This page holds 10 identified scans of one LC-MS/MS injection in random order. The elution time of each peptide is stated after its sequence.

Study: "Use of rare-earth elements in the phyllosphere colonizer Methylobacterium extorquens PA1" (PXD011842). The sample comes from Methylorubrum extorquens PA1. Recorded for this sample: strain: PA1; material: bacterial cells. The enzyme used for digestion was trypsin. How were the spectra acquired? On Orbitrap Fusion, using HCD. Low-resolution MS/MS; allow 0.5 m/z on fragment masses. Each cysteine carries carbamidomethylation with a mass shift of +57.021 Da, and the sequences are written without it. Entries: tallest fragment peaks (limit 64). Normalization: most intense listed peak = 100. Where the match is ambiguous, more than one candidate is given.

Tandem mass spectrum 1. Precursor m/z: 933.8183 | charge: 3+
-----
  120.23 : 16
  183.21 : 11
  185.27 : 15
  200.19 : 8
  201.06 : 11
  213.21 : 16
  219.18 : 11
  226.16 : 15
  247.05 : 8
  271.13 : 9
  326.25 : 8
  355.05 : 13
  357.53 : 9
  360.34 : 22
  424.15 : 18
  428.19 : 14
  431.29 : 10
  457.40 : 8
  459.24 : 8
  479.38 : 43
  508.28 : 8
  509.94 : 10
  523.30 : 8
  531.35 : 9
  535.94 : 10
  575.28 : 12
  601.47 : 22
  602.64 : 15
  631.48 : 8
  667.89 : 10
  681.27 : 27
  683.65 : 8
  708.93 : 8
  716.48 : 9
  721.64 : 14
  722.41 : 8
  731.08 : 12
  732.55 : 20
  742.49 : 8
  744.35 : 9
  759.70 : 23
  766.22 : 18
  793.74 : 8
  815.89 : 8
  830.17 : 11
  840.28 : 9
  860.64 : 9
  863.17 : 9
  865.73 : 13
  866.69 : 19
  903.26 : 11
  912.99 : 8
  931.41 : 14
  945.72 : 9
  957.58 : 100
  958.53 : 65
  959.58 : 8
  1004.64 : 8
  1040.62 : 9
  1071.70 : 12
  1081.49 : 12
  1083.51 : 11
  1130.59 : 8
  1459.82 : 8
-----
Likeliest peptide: VLFVLENFCHTVAQALPQMPSLER
Posterior probability: 99%
Identified fragments: immonium F 120.23 | a2 185.27 | y3-H2O++ 200.19 | b2 213.21 | b3 360.34 | b4 459.24 | y8++ 479.38 | y9++ 535.94 | y5 601.47 | b11++ 681.27 | b6-H2O 683.65 | b12-H2O++ 721.64 | y6 732.55 | b13++ 766.22 | b14++ 830.17 | y7 860.64 | b15++ 865.73 | b16-H2O++ 912.99 | y8 957.58 | y8 M+1 958.53 | b12 1459.82
Recorded at 104.0 min

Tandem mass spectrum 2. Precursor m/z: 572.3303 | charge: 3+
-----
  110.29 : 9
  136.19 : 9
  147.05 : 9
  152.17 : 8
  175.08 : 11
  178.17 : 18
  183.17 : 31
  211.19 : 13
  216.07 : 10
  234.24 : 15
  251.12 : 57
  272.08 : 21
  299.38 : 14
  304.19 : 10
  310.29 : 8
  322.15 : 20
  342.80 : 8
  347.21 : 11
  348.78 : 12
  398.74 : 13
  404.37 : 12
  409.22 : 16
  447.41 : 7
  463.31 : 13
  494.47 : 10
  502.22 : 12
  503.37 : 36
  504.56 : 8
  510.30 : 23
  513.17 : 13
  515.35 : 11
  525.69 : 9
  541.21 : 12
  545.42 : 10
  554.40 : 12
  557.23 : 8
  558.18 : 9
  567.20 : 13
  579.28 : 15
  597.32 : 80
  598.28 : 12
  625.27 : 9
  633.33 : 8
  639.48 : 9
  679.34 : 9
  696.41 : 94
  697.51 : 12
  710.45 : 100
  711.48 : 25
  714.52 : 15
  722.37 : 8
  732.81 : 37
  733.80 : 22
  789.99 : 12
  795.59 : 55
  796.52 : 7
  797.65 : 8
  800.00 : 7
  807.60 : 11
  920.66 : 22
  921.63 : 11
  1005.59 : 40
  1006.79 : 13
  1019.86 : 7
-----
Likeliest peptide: LHAAFGLPIVVSTHPR
Posterior probability: 99%
Identified fragments: y1 175.08 | b2 251.12 | y2 272.08 | b6++ or y5++ 299.38 | b3-H2O 304.19 | b3 322.15 | y6++ 348.78 | b8++ 404.37 | y3 409.22 | y9-H2O++ 494.47 | y9++ 503.37 | y4 510.30 | b6-H2O or y5-H2O 579.28 | y5 or b6 597.32 | y6-NH3 679.34 | y6 696.41 | b7 710.45 | b7 M+1 711.48 | b14++ 722.37 | y14++ 732.81 | y7 795.59 | y7 M+1 796.52 | b8 807.60 | b9 920.66 | b9 M+1 921.63 | y9 1005.59 | y9 M+1 1006.79
Recorded at 56.2 min

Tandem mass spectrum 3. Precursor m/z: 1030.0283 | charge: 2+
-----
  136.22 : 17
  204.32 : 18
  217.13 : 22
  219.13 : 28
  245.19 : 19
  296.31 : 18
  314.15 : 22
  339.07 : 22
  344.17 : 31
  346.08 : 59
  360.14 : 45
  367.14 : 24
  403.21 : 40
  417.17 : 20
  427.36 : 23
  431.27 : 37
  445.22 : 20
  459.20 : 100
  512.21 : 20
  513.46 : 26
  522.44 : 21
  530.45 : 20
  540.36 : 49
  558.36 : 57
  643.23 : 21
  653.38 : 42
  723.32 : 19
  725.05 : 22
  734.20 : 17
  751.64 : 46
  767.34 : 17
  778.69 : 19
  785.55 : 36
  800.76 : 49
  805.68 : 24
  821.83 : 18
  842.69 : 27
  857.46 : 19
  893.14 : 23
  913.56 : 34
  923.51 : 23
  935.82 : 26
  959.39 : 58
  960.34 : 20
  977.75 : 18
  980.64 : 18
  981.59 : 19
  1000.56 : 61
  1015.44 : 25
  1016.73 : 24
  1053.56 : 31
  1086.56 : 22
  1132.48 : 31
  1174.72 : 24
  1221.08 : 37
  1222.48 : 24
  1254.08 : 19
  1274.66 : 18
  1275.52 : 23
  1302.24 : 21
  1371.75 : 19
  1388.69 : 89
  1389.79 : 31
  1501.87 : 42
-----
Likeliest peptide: VDMLVIGGGMANTFLHAQGK
Posterior probability: 99%
Identified fragments: y2 204.32 | y3-H2O 314.15 | b3 346.08 | y4 403.21 | a4 431.27 | b4 459.20 | y5-H2O 522.44 | a5 530.45 | y5 540.36 | b5 558.36 | y6 653.38 | y15++ 751.64 | b8-H2O 767.34 | b8 785.55 | y7 or y16++ 800.76 | b9 842.69 | y17++ 857.46 | y19++ 980.64 | y9 1015.44 | y10 1086.56 | y12 1274.66 | y14-NH3 1371.75 | y14 1388.69 | y14 M+1 1389.79 | y15 1501.87
Recorded at 85.4 min

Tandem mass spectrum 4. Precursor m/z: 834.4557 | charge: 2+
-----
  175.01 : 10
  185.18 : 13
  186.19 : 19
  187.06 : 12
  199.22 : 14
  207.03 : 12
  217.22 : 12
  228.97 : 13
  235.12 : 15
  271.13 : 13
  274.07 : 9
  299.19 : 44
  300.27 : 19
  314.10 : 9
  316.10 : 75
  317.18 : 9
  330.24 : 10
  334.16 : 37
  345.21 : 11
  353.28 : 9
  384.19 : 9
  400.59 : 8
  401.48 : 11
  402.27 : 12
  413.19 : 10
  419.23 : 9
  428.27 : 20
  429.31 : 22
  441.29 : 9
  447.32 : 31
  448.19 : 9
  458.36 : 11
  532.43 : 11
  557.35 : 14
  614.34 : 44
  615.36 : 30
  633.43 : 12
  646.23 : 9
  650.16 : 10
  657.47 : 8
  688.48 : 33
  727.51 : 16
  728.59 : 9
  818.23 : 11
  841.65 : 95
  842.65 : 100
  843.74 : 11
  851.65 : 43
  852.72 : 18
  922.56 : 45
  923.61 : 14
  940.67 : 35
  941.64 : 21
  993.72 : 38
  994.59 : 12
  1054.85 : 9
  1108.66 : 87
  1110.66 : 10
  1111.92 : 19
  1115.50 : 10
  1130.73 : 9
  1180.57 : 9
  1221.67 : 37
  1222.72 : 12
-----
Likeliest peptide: FSVLIDAAYTELAVR
Posterior probability: 99%
Identified fragments: b2-H2O 217.22 | b2 235.12 | b3 334.16 | y3 345.21 | a4 419.23 | b4-H2O 429.31 | y4-NH3 441.29 | b4 447.32 | b4 M+1 448.19 | y4 458.36 | a5 532.43 | b6-H2O 657.47 | y6 688.48 | y7 851.65 | y7 M+1 852.72 | y8 922.56 | y8 M+1 923.61 | y9 993.72 | y9 M+1 994.59 | y10 1108.66 | y11 1221.67 | y11 M+1 1222.72
Recorded at 92.7 min

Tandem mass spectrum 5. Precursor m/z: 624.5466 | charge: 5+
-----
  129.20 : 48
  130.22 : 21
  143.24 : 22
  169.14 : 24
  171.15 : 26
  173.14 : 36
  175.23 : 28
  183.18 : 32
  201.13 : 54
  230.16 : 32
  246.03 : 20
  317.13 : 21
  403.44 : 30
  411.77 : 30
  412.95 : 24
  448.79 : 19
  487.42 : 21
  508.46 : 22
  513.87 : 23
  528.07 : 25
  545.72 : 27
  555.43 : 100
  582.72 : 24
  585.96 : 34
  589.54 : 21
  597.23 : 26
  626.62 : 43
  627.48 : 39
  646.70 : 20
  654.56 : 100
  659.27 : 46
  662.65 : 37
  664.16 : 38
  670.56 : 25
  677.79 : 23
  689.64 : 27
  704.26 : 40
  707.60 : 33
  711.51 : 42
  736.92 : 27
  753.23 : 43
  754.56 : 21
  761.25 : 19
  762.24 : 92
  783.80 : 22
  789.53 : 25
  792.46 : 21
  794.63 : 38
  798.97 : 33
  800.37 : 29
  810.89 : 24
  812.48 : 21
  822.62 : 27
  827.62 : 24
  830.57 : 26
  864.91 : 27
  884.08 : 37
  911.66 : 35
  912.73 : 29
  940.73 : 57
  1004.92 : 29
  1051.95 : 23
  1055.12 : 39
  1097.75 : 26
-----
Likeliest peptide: KISPEVVSAVTQIDEPSKLADTVGSHLAVK
Posterior probability: 99%
Identified fragments: y1-H2O 129.20 | y15+++ 508.46 | y10++ 513.87 | b5 555.43 | y6 or b6 654.56 | y7 711.51 | y21+++ or b21+++ 736.92 | y15++ 762.24 | b15++ 798.97 | y17++ 884.08 | y9 or b9 911.66 | y18++ 940.73 | y19++ 1004.92 | y20++ 1055.12 | y11 1097.75
Recorded at 71.8 min

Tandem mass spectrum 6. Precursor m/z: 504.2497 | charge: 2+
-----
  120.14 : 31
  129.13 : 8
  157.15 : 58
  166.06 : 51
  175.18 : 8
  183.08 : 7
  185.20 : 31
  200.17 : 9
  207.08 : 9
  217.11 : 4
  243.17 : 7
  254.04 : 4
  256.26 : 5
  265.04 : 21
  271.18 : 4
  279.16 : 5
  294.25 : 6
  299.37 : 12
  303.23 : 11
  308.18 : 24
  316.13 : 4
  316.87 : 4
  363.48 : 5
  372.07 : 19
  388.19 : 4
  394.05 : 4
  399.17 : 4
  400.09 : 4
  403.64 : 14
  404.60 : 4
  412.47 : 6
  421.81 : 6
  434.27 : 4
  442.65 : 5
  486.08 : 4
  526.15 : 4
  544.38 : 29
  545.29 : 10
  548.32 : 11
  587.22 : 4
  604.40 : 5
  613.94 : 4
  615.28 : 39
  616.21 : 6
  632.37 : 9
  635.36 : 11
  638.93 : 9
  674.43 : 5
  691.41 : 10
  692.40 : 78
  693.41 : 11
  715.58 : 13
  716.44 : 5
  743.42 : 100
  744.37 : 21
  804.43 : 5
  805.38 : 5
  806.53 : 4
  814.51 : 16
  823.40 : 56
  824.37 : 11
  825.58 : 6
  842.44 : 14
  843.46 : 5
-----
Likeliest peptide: RNESGAQVF
Posterior probability: 99%
Identified fragments: immonium F 120.14 | a1 129.13 | y1 166.06 | a2 243.17 | b2-NH3 254.04 | y2 265.04 | b2 271.18 | b6++ 308.18 | a3 372.07 | b3 400.09 | b5-H2O 526.15 | b5 544.38 | b5 M+1 545.29 | b6 615.28 | b6 M+1 616.21 | b7 743.42 | b7 M+1 744.37 | b8 842.44 | b8 M+1 843.46
Recorded at 25.1 min

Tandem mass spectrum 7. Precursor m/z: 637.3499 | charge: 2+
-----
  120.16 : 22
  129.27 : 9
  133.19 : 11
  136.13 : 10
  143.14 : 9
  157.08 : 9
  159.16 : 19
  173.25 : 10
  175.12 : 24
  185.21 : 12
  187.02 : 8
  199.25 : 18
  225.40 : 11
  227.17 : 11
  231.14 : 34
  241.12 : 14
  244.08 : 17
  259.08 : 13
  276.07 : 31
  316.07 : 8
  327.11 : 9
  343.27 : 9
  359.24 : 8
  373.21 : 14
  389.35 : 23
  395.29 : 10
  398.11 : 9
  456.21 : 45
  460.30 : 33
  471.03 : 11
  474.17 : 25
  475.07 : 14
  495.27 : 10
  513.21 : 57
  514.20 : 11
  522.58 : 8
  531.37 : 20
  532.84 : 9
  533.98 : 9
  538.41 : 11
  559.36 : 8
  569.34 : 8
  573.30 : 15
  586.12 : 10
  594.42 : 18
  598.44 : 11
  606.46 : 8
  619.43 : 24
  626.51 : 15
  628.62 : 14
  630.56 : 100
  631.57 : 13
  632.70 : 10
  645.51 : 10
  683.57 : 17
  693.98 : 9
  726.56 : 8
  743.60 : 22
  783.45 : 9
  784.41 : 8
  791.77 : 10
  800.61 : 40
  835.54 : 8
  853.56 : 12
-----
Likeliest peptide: (pyro)-QFGGTGLGLAITR
Posterior probability: 99%
Identified fragments: immonium F 120.16 | y1-H2O 157.08 | y1 175.12 | a2 231.14 | b2-H2O 241.12 | b2 259.08 | y2 276.07 | b3 or y6++ 316.07 | b4 373.21 | y3 389.35 | b5-H2O 456.21 | y4 460.30 | b5 474.17 | b6-H2O 513.21 | b6 531.37 | y5 573.30 | p-H2O++ 628.62 | y6 630.56 | y6 M+1 631.57 | y7 743.60 | y8 800.61
Recorded at 92.2 min

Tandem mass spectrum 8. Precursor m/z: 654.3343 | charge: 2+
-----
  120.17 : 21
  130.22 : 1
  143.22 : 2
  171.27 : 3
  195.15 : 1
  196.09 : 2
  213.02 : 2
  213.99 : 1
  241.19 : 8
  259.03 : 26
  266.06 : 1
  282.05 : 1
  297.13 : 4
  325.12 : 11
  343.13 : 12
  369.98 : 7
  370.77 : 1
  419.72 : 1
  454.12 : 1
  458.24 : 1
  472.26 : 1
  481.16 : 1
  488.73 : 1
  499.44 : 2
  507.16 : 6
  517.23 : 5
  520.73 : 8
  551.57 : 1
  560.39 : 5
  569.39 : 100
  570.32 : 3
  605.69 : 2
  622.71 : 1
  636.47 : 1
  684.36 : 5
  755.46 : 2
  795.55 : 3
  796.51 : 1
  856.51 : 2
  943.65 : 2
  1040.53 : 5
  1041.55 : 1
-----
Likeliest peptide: VAPPSTAPEDAPR
Posterior probability: 99%
Identified fragments: b2 171.27 | y3-H2O 325.12 | y3 or y6++ 343.13 | y10++ 520.73 | y11-H2O++ 560.39 | y11++ 569.39 | y6 684.36 | y7 755.46 | y10 1040.53 | y10 M+1 1041.55
Recorded at 29.3 min

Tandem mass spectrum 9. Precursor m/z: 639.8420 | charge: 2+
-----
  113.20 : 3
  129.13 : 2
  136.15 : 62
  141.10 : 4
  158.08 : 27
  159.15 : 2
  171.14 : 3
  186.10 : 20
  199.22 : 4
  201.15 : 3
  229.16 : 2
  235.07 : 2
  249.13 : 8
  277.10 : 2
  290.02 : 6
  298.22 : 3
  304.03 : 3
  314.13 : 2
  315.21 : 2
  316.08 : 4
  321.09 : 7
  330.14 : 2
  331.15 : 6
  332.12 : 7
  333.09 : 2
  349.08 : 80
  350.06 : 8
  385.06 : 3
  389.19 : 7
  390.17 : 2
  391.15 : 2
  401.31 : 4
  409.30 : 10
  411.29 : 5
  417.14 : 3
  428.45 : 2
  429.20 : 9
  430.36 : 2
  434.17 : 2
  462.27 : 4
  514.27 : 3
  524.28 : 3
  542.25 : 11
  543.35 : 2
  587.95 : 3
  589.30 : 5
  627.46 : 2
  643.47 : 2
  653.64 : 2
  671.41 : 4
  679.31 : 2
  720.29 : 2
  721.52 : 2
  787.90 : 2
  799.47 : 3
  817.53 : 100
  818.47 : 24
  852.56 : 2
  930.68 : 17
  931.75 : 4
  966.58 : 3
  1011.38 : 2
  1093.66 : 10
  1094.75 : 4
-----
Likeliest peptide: NAYIPMSIIEK
Posterior probability: 99%
Identified fragments: immonium Y 136.15 | a2 158.08 | b2 186.10 | a3 321.09 | b3-H2O 331.15 | b3-NH3 332.12 | b3 349.08 | b3 M+1 350.06 | y3 389.19 | y3 M+1 390.17 | y7++ 409.30 | a4 434.17 | b4 462.27 | b5-NH3 542.25 | b5-NH3 M+1 543.35 | y5 589.30 | y7-H2O 799.47 | y7 817.53 | y7 M+1 818.47 | y8 930.68 | y8 M+1 931.75 | y9 1093.66 | y9 M+1 1094.75
Recorded at 67.2 min

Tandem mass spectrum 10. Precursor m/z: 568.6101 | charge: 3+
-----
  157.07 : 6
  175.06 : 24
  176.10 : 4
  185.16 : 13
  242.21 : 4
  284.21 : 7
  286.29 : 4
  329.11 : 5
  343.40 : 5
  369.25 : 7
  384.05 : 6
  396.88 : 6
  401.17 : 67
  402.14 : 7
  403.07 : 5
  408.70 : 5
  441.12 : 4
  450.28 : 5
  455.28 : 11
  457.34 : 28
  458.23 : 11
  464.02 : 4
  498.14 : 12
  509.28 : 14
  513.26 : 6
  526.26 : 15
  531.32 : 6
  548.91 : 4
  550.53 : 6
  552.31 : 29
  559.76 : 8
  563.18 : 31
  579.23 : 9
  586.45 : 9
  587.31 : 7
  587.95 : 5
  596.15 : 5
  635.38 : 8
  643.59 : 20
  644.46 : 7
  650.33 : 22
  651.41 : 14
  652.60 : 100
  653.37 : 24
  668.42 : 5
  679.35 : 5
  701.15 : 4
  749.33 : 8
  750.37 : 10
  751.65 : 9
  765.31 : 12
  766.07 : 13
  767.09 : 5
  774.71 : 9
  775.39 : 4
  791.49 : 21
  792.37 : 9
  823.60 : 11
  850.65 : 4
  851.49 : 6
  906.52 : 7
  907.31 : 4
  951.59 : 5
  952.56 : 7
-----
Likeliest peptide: REDQRIDMEQVER
Posterior probability: 99%
Identified fragments: y1-H2O 157.07 | y1 175.06 | b3 401.17 | b3 M+1 402.14 | b7++ 457.34 | y4-H2O 513.26 | y4 531.32 | y10++ 652.60 | b12++ or y12-H2O++ 765.31 | y12++ 774.71 | y6 791.49 | y6 M+1 792.37 | y7 906.52
Recorded at 25.5 min